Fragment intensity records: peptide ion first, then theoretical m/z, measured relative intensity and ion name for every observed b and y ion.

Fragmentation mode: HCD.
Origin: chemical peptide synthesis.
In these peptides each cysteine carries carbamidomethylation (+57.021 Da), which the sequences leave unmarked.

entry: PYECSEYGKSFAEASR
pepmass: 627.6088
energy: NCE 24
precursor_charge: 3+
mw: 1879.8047
msms:
  261.123: 31  # b(2)
  333.188: 6  # y(3)
  390.166: 12  # b(3)
  462.231: 6  # y(4)
  476.746: 6  # y(9)²⁺
  533.268: 25  # y(5)
  558.278: 19  # y(10)²⁺
  601.245: 6  # b(10)²⁺
  666.315: 12  # y(12)²⁺
  680.336: 19  # y(6)
  746.330: 38  # y(13)²⁺
  766.271: 12  # b(6)
  767.368: 31  # y(7)
  810.852: 100  # y(14)²⁺
  892.383: 69  # y(15)²⁺

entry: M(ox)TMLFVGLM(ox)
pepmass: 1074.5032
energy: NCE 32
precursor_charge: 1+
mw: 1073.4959
msms:
  166.053: 65  # y(1)
  249.090: 100  # b(2)
  279.137: 21  # y(2)
  336.159: 19  # y(3)
  380.131: 84  # b(3)
  435.227: 20  # y(4)
  493.215: 58  # b(4)
  582.296: 12  # y(5)
  640.283: 18  # b(5)

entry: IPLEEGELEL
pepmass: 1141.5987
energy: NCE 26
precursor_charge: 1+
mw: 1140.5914
msms:
  211.144: 7  # b(2)
  261.145: 1  # y(2)
  324.228: 2  # b(3)
  453.271: 13  # b(4)
  582.313: 28  # b(5)
  639.335: 10  # b(6)
  689.335: 7  # y(6)
  768.377: 92  # b(7)
  818.378: 8  # y(7)
  881.461: 68  # b(8)
  931.462: 3  # y(8)
  1010.504: 100  # b(9)
  1028.515: 30  # y(9)

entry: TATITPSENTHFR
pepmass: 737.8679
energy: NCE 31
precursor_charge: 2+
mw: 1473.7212
msms:
  173.092: 13  # b(2)
  175.119: 4  # y(1)
  274.140: 19  # b(3)
  387.224: 4  # b(4)
  488.271: 6  # b(5)
  494.236: 16  # y(8)²⁺
  544.760: 12  # y(9)²⁺
  674.337: 8  # y(5)
  890.411: 6  # y(7)
  987.464: 100  # y(8)
  1088.512: 41  # y(9)
  1201.596: 10  # y(10)
  1302.644: 5  # y(11)

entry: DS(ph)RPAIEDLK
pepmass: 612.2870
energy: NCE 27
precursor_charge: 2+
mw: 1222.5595
msms:
  147.113: 24  # y(1)
  260.197: 100  # y(2)
  375.224: 7  # y(3)
  439.134: 2  # b(3)
  471.274: 5  # y(8)²⁺
  504.266: 4  # y(4)
  554.774: 29  # y(9)²⁺
  617.350: 1  # y(5)
  720.308: 1  # b(6)
  785.440: 16  # y(7)
  849.350: 3  # b(7)
  964.377: 10  # b(8)
  1077.461: 2  # b(9)